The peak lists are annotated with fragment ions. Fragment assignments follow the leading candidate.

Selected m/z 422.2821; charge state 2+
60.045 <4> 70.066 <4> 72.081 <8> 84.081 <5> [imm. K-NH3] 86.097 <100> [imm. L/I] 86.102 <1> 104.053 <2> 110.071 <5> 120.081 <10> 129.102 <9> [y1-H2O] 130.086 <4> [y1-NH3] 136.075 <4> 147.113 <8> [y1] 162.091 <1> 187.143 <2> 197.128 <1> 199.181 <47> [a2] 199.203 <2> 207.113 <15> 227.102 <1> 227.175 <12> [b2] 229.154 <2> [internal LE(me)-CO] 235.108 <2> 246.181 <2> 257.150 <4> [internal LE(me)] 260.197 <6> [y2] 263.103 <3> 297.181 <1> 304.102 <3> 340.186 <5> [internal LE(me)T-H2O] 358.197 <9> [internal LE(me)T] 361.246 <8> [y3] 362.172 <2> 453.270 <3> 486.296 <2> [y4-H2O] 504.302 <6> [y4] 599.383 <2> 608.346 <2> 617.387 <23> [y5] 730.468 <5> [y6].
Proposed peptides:
- LLLE(me)TLK (0.90)
PTMs: methylation on E4 | Elemental formula: C40H74N8O11 | Calculated mass: 842.5477 Da | Cleavages seen: 6 of 6 | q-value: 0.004 | Precursor neutral mass: 842.550 Da

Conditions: Source species: Maribacter sp. MAR_2009_72. Conditions of this sample: strain: MAR_2009_72 (DSM 29384); material: cells; medium: HaHa_100V with 0.3 g/L casamino acids; treatment: galactose; dose: 2 g/L; time: harvest at OD600 0.25. Cleavage enzyme: trypsin. Fragmentation: HCD; instrument: Q Exactive HF.